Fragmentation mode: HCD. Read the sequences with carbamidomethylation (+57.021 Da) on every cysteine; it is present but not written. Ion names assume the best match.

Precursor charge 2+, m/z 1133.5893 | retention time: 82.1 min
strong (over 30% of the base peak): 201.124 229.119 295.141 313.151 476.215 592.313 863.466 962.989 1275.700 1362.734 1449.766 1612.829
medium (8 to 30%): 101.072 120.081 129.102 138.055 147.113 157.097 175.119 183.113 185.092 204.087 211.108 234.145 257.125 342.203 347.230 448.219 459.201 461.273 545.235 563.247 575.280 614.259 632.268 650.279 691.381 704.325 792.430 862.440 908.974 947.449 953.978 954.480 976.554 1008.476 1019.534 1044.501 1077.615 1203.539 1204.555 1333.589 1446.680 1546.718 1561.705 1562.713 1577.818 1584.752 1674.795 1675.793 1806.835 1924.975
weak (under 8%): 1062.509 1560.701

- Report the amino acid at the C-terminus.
  That is lysine (K).

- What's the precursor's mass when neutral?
  Evaluating 2 × (m/z − 1.00728) gives 2265.164 Da.

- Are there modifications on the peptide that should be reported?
  Nope.

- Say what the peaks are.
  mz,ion
101.072,imm Q
129.102,y1-H2O
147.113,y1
157.097,internal PS-CO
185.092,internal PS
201.124,a2
211.108,b2-H2O
229.119,b2
234.145,y2
295.141,internal PSQ-H2O
313.151,internal PSQ
342.203,b3
347.230,y3
461.273,y4
476.215,internal PSQY
563.247,internal PSQYS
592.313,y5
650.279,internal PSQYSS
691.381,y6
792.430,y7
862.440,y16-NH3^2+
863.466,y8
953.978,y18-H2O^2+
954.480,y18-NH3^2+
962.989,y18^2+
976.554,y9
1019.534,y19^2+
1275.700,y12
1362.734,y13
1449.766,y14
1612.829,y15
1924.975,y18

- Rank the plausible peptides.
  EVIPSQYSSPTTIATVMNLSK, 99%

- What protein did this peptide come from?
  Peroxisomal bifunctional enzyme (EHHADH, Q08426), residues 444 to 464.

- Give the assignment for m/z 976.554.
  Peak at m/z 976.554, assigned y9: the last 9 residues (IATVMNLSK), charge 1+.

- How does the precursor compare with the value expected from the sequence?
  m/z calculated: 1133.5854. Resulting error: +3.4 ppm.